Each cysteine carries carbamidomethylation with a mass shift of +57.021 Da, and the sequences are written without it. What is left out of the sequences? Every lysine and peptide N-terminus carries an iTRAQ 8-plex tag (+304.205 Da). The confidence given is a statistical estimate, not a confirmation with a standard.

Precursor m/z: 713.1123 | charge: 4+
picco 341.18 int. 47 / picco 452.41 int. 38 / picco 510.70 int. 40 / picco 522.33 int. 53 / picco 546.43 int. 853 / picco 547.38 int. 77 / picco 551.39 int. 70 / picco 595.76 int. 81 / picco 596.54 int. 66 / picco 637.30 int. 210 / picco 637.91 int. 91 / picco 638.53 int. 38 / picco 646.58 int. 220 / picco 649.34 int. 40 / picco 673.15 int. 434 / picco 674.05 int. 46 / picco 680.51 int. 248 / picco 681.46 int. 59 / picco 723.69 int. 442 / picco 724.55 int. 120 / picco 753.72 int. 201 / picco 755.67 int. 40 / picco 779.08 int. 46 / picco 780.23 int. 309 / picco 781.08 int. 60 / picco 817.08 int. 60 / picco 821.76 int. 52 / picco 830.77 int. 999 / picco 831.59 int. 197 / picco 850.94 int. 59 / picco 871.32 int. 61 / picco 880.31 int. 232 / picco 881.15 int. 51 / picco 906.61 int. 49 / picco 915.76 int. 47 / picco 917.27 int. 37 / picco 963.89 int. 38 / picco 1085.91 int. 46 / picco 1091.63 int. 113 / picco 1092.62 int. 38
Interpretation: M[Oxidation]VEPENAVTITPLRPEDDYSPR
Chance of being right: 99%
Lower-ranked matches: none close
Formula: C116[13C]7H197N32[15N]O42S | Intensity explained: 76% | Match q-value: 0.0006 | Residues whose order the peaks leave open: P4-N6, P12-D17, Y19-R22
Identified fragments: y14++ 830.77, b7++ 546.43, y12++ 723.69, y11++ 673.15, y13++ 780.23, b3 680.51, y15++ 880.31, b9++ 646.58, y5 637.30, b11++ 753.72, b7 1091.63, b2 551.39, b3 13C 681.46, y4 522.33, y16++ 915.76, b7 13C 1092.62, b1 452.41

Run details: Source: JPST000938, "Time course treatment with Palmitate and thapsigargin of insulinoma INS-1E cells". The sample under study is from Rattus rattus. Experimental condition: material: INS-1E insulinoma cells; strain: INS-1E. The protein sample was treated with trypsin for digestion. Instrument: LTQ Orbitrap Velos; fragmentation: CID. Fragment tolerance: 0.5 m/z.